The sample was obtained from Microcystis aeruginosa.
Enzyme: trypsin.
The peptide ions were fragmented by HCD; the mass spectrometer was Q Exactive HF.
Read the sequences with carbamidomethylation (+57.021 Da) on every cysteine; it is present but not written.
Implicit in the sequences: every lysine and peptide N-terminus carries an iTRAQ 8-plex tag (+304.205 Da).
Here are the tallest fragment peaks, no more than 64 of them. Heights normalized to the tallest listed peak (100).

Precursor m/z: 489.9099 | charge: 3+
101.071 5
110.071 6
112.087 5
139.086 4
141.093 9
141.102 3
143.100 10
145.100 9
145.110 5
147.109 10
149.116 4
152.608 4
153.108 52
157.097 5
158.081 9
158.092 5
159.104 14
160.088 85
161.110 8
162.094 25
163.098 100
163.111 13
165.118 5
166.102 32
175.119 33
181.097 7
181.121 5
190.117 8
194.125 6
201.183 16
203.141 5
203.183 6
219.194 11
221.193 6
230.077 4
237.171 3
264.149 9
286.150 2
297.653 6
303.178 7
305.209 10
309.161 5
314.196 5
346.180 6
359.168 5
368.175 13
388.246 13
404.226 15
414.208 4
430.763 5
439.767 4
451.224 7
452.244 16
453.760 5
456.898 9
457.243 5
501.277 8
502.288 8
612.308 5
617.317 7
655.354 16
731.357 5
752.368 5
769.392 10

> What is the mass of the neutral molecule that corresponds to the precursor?
With 1.00728 as the proton mass, (m/z − 1.00728) × 3 = 1466.708 Da.

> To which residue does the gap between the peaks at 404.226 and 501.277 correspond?
Delta = 97.051; match: proline (P) (residue mass 97.053).

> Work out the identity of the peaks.
175.12 -> y1+ +R | 303.18 -> y2+ +Q | 404.23 -> y3+ +T | 501.28 -> y4+ +P | 452.24 -> b1+ +M[Oxidation] | 158.09 -> y1-NH3+ | 286.15 -> y2-NH3+ | 655.35 -> y6-H2O+ | 769.39 -> y7-H2O+ | 617.32 -> b3-CH4SO+ | 101.07 -> imm(Q) | 112.09 -> imm(R-NH3)

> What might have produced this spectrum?
- M[Oxidation]NDNATPTQR, probability 98%

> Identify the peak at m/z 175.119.
m/z: 175.119 | Ion: y1+ | Description: the last residue (R), charge 1+